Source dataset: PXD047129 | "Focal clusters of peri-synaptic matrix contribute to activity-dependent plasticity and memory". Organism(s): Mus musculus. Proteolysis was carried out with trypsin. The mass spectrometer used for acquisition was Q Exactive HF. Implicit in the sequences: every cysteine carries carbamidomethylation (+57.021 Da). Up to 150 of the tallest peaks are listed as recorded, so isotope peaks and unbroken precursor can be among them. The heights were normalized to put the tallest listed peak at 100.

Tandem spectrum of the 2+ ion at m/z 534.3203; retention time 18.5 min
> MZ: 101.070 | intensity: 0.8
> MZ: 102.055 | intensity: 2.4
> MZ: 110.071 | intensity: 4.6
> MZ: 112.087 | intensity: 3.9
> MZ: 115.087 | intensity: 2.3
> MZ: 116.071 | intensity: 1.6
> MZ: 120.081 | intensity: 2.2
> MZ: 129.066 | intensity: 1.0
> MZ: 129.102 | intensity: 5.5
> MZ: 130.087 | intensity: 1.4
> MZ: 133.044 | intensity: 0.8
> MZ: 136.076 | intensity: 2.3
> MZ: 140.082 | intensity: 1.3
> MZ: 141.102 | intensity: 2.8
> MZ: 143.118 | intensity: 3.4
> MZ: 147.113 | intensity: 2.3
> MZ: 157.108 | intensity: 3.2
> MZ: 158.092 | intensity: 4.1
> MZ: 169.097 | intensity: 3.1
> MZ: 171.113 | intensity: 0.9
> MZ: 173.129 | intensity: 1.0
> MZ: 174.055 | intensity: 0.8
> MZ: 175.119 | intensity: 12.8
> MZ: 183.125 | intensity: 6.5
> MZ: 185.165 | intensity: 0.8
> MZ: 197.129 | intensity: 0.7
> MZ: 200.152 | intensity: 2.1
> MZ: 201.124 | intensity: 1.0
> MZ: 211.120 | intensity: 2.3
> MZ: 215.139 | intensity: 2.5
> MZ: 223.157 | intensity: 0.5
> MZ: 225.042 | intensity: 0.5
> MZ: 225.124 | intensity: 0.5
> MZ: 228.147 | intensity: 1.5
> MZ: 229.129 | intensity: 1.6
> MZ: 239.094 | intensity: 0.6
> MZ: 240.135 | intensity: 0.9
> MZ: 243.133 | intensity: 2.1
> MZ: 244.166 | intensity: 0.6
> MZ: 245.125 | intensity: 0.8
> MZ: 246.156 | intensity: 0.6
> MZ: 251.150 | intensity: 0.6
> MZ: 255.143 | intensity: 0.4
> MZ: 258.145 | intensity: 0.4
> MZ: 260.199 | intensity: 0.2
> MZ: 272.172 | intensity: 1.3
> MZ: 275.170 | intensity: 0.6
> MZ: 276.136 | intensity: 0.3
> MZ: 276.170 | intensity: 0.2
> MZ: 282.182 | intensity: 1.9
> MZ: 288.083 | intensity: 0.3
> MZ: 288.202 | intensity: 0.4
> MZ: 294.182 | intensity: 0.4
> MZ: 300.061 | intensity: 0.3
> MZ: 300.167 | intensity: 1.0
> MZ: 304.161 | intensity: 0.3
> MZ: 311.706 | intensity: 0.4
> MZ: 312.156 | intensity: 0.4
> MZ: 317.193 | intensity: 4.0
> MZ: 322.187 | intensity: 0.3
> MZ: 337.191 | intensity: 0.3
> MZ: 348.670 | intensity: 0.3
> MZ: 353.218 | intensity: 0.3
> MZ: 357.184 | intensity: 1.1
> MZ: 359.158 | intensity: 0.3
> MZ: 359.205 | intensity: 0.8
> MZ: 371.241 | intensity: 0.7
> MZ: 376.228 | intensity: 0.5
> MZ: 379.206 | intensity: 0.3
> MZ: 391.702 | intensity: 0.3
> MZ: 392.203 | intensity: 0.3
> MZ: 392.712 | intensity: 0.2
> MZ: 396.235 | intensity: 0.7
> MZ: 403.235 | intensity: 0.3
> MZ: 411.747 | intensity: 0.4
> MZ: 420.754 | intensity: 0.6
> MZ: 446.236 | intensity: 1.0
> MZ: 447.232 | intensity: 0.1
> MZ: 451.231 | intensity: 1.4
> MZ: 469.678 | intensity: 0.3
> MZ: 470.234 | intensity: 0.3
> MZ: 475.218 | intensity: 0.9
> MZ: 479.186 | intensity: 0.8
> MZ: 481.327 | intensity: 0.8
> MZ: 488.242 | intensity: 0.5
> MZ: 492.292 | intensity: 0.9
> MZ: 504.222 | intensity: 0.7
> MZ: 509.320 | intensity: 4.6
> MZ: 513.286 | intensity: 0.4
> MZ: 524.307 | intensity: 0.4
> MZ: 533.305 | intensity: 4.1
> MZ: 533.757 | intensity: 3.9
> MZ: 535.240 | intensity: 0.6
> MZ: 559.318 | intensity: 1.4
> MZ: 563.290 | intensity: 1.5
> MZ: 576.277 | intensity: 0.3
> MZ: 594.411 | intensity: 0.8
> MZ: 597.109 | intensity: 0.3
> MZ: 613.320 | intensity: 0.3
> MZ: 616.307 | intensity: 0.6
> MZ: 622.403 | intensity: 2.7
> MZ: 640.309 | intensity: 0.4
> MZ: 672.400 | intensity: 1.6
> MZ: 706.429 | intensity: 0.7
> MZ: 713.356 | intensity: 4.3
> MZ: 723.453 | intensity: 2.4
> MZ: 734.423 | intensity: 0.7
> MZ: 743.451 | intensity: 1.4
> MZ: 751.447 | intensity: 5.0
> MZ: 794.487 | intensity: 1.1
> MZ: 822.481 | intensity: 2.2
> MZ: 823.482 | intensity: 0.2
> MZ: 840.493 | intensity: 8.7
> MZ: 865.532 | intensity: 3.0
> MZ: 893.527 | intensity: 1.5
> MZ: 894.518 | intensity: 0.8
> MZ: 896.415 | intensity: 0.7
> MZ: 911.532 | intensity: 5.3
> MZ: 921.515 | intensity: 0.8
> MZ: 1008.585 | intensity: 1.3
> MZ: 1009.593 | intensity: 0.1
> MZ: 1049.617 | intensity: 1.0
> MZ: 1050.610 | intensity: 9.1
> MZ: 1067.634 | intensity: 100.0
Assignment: RAPALLEAAR
Reliability: confident
Modifications: none | Formula: C46H82N16O13 | Precursor mass error: +1.2 ppm | Share of listed intensity explained: 64% | Bond coverage: 8 of 9 | From protein: PiggyBac transposable element-derived protein 5 (Pgbd5, D3YZI9) | Protein's organism: Mus musculus | Measured neutral mass: 1066.626 Da | Order taken from the database: P3-A4
Fragment assignments:
| m/z | ion |
|---|---|
| 1067.634 | prec |
| 175.119 | y1 |
| 840.493 | y8 |
| 911.532 | y9 |
| 751.447 | b7 |
| 509.320 | b5 |
| 158.092 | y1-NH3 |
| 317.193 | y3 |
| 112.087 | Imm-R-NH3 |
| 157.108 | y1-H2O |
| 622.403 | b6 |
| 723.453 | a7 |
| 102.055 | Imm-E |
| 211.120 | b2-NH3 |
| 822.481 | b8 |
| 200.152 | a2 |
| 282.182 | internal-PAL |
| 672.400 | y6 |
| 229.129 | y2-NH3 |
| 228.147 | b2 |
| 893.527 | b9 |
| 559.318 | y5 |
| 794.487 | a8 |
| 300.167 | y3-NH3 |
| 446.236 | y4 |
| 492.292 | b5-NH3 |
| 240.135 | internal-APA |
| 481.327 | a5 |
| 594.411 | a6 |
| 734.423 | b7-NH3 |
| 396.235 | b4 |
| 246.156 | y2 |
| 420.754 | y8 2+ |
| 376.228 | b7 2+ |
| 411.747 | b8 2+ |
| 524.307 | internal-PALLE |
| 311.706 | b6 2+ |
| 403.235 | b8-NH3 2+ |
| 379.206 | b4-NH3 |
| 353.218 | internal-APAL |
| 823.482 | b8 isotope |